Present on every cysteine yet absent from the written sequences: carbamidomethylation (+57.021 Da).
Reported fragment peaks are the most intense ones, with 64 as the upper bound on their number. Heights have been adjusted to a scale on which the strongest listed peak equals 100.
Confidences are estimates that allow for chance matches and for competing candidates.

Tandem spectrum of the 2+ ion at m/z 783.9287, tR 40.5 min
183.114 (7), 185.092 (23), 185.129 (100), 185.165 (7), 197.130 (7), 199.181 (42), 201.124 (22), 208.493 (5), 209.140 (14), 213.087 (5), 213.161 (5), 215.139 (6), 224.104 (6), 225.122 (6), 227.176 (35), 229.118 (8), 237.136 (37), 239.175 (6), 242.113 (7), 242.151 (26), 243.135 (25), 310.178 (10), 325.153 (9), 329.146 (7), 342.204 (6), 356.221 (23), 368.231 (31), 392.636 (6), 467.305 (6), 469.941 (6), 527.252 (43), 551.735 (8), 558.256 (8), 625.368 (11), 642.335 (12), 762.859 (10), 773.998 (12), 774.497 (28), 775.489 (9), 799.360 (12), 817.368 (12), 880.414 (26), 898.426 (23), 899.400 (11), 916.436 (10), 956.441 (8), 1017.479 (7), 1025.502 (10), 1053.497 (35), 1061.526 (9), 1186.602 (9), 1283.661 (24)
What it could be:
1. ALVPSGTTNTASVHVL [highly likely]
Modifications: none; Molecular formula: C68H115N19O23; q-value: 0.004; Observed mass: 1565.843 Da
Fragment matches:
183.114 7 ?
185.092 23 ?
185.129 100 b2
185.165 7 ?
197.130 7 ?
199.181 42 ?
201.124 22 ?
208.493 5 ?
209.140 14 ?
213.087 5 ?
213.161 5 y2-H2O
215.139 6 ?
224.104 6 PSG-H2O internal
225.122 6 ?
227.176 35 ?
229.118 8 ?
237.136 37 ?
239.175 6 ?
242.113 7 PSG internal
242.151 26 ?
243.135 25 ?
310.178 10 ?
325.153 9 ?
329.146 7 ?
342.204 6 ?
356.221 23 ?
368.231 31 y3
392.636 6 ?
467.305 6 y4
469.941 6 ?
527.252 43 ?
551.735 8 ?
558.256 8 PSGTTN internal
625.368 11 y6
642.335 12 y13(2+)
762.859 10 ?
773.998 12 ?
774.497 28 ?
775.489 9 ?
799.360 12 ?
817.368 12 ?
880.414 26 ?
898.426 23 ?
899.400 11 ?
916.436 10 ?
956.441 8 ?
1017.479 7 ?
1025.502 10 ?
1053.497 35 ?
1061.526 9 ?
1186.602 9 y12
1283.661 24 y13

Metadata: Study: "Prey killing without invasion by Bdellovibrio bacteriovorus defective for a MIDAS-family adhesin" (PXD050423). Conditions of this sample: organism: Escherichia coli prey with Bdellovibrio bacteriovorus predator; strain: B. bacteriovorus HD100 Δbd0875 on E. coli S17-1; material: empty bdelloplasts enriched by Percoll gradient; genotype: predator deletion of bd0875 (MIDAS adhesin). For digestion, trypsin was used. Fragmentation was carried out by HCD, with Q Exactive as the instrument.